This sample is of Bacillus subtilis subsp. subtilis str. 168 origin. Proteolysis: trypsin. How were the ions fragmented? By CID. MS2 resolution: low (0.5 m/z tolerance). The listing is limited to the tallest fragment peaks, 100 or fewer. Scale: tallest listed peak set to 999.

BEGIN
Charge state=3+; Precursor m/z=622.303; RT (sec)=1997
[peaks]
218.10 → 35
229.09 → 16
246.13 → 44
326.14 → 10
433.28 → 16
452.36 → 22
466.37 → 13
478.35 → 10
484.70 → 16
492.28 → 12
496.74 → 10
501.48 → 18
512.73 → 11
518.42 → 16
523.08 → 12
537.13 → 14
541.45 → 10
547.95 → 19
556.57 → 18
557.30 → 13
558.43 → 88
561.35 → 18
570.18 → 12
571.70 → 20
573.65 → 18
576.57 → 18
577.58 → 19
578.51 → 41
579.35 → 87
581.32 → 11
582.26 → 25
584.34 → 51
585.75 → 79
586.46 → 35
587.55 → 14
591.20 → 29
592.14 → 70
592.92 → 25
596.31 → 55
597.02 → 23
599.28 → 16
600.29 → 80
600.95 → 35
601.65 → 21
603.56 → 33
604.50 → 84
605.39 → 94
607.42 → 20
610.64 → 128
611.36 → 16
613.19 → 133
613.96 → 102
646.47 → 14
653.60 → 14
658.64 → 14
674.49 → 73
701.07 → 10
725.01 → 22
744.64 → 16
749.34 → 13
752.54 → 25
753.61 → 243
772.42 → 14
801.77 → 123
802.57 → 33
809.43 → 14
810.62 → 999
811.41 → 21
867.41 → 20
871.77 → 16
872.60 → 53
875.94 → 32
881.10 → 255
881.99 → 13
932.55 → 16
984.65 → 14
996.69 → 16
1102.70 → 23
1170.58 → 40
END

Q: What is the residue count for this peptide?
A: 18 residues long.

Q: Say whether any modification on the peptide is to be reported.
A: No reportable modification.

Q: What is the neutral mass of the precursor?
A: In daltons, 1863.887, from (m/z − 1.00728) × 3.

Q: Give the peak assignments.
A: 752.54 [y(7)], 596.31 [y(11)^2+], 725.01 [y(14)^2+], 753.61 [y(15)^2+], 810.62 [y(16)^2+], 875.94 [y(17)^2+], 246.13 [b(2)], 600.29 [b(6)-NH3], 801.77 [y(16)-H2O^2+ or y(16)-NH3^2+]

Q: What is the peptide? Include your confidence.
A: NMNGTVGPRGEASQTFAK
ID confidence: almost certain